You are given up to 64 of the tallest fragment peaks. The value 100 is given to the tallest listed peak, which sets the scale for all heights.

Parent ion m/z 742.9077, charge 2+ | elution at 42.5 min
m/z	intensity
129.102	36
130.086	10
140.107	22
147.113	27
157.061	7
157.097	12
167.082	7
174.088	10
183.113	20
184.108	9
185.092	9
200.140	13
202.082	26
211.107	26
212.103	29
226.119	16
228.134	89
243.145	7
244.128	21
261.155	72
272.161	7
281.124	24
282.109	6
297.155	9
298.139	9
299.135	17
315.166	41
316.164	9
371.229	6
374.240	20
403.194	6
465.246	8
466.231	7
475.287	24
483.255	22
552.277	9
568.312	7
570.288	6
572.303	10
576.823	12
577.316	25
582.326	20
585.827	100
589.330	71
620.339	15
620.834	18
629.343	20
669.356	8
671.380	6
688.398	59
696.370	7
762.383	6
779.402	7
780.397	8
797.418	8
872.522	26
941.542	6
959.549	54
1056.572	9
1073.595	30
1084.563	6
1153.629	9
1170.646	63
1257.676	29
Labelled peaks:
| m/z | ion |
|---|---|
| 147.113 | y1 |
| 261.155 | y2 |
| 374.240 | y3 |
| 475.287 | y4 |
| 589.330 | y5 |
| 688.398 | y6 |
| 872.522 | y7 |
| 959.549 | y8 |
| 1073.595 | y9 |
| 1170.646 | y10 |
| 585.827 | y10++ |
| 1257.676 | y11 |
| 629.343 | y11++ |
| 228.134 | b2 |
| 315.166 | b3 |
| 797.418 | b7 |
| 129.102 | y1-H2O |
| 130.086 | y1-NH3 |
| 243.145 | y2-H2O |
| 244.128 | y2-NH3 |
| 572.303 | y5-NH3 |
| 941.542 | y8-H2O |
| 1056.572 | y9-NH3 |
| 1153.629 | y10-NH3 |
| 576.823 | y10-H2O++ |
| 577.316 | y10-NH3++ |
| 620.339 | y11-H2O++ |
| 620.834 | y11-NH3++ |
| 211.107 | b2-NH3 |
| 297.155 | b3-H2O |
| 298.139 | b3-NH3 |
| 779.402 | b7-H2O |
| 200.140 | a2 |
| 157.097 | int(SP-CO) |
| 167.082 | int(SP-H2O) |
| 174.088 | int(NS-CO) |
| 184.108 | int(PN-CO) |
| 185.092 | int(SP) |
| 202.082 | int(NS) |
| 212.103 | int(PN) |
| 272.161 | int(SK(+56.03)) |
| 281.124 | int(NSP-H2O) |
| 299.135 | int(NSP) |
| 371.229 | int(SK(+56.03)V) |
| 483.255 | int(PNSK(+56.03)) |
| 582.326 | int(PNSK(+56.03)V) |
| 696.370 | int(PNSK(+56.03)VN) |
Putative IDs:
1. INSPNSK(+56.03)VNTLNK	90%
Mods: propionylation on K7
Calculated mass: 1483.7995 Da
Error: +0.9 ppm
Explained intensity: 88%
Bonds covered: 11 of 12
Protein's organism: Mus musculus
Order not fixed by the main ion series: I1-N2

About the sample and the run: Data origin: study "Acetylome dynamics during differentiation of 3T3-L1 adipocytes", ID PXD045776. The sample was taken from Mus musculus. Urea lysis, reduction, alkylation, trypsin digestion; acetyl-lysine peptide immunoaffinity enrichment (PTMScan kit); label-free nano-LC (C18, 170 min gradient) on Q Exactive HF, positive mode, data-dependent top 10 acquisition. The sample: strain: 3T3-L1; material: differentiating adipocyte cells; extract: acetyl-lysine peptide immunoaffinity enrichment. The protein sample was treated with trypsin for digestion. Analysis was carried out on Q Exactive HF.